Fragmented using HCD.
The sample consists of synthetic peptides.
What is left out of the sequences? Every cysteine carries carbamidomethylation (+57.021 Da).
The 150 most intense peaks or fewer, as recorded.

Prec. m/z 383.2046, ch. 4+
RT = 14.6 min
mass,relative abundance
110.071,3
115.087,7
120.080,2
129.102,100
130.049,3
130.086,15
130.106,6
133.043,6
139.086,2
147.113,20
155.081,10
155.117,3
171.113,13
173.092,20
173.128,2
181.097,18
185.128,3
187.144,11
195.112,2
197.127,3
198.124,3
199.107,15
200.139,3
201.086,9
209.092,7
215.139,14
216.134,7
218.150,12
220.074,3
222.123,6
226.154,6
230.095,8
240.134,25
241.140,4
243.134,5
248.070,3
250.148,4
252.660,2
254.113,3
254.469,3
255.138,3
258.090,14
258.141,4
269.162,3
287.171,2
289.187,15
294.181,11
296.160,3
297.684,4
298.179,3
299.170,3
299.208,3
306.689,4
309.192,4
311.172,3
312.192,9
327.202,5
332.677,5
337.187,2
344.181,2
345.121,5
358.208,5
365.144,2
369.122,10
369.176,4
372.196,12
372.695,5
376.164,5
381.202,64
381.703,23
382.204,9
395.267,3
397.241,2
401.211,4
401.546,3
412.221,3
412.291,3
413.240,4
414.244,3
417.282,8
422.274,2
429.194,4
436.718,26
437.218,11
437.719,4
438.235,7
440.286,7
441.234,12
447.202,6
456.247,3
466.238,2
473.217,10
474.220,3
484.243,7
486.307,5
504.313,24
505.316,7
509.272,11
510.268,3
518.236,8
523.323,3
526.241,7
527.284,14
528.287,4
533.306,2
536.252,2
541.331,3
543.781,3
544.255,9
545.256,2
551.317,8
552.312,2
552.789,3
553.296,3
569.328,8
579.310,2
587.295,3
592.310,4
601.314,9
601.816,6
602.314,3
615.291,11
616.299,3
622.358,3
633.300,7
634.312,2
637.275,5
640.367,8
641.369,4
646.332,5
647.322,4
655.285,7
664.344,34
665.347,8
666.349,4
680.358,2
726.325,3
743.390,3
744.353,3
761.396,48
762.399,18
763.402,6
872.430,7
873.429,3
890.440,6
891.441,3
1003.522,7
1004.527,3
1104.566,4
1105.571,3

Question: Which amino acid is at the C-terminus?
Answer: Lysine, written K.

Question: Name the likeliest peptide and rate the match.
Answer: AEKPTLEPCSKAAK
Reliability: 0.99
Could also be: nothing close

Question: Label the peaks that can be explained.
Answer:
  129.102 y1-18
  381.202 y7(2+)
  761.396 y7
  664.344 y6
  436.718 y8-18(2+)
  504.313 y5
  381.703 y7(2+) 13C
  173.092 a2
  147.113 y1
  181.097 int. PT-18
  762.399 y7 13C
  289.187 y3
  130.086 y1-17
  199.107 int. PT
  258.090 int. PC
  215.139 int. TL
  527.284 b5
  171.113 int. PT-28
  372.196 y7-18(2+)
  441.234 int. PTLE
  218.150 y2
  437.218 y8-18(2+) 13C
  615.291 int. PCSKAA
  294.181 int. PTL-18
  187.144 int. TL-28
  509.272 b5-18
  473.217 int. PCSK
  312.192 int. PTL
  382.204 y7(2+) 13C2
  601.314 y11(2+)
  201.086 b2
  544.255 int. PCSKA
  417.282 y4
  665.347 y6 13C
  230.095 int. PC-28
  640.367 b6
  216.134 int. SK
  440.286 int. KPTL
  872.430 y8-18
  1003.522 y9
  505.316 y5 13C
  447.202 int. CSKA
  133.043 imm. C(cam)
  763.402 y7 13C2
  226.154 int. KP
  601.816 y11(2+) 13C
  890.440 y8
  130.106 y1-18 13C
  243.134 int. LE
  376.164 int. CSK
  345.121 int. PCS
  332.677 y6(2+)
  372.695 y7-18(2+) 13C
  486.307 y5-18
  327.202 int. KPT
  646.332 y6-18
  358.208 int. SKAA
  309.192 int. KPT-18
  666.349 y6 13C2
  528.287 b5 13C
  401.211 y11(3+)
  437.719 y8-18(2+) 13C2
  1104.566 y10
  592.310 y11-18(2+)
  641.369 b6 13C
  647.322 y6-17
  1004.527 y9 13C
  254.469 y7(3+)
  622.358 b6-18
  616.299 int. PCSKAA 13C
  269.162 int. SKA-18
  743.390 y7-18
  873.429 y8-18 13C
  255.138 b5-18(2+)
  198.124 int. SK-18
  220.074 int. CS-28
  200.139 y2-18
  891.441 y8 13C
  248.070 int. CS
  602.314 y11(2+) 13C2
  456.247 int. EKPT
  552.789 y10(2+)
  197.127 int. TL-18
  474.220 int. PCSK 13C
  1105.571 y10 13C
  311.172 b3-18
  543.781 y10-18(2+)
  401.546 y11(3+) 13C
  252.660 y5(2+)
  287.171 int. SKA
  545.256 int. PCSKA 13C
  344.181 int. TLE

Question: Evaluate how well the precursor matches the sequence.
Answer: Error in ppm: -1.7 (calculated m/z 383.2053).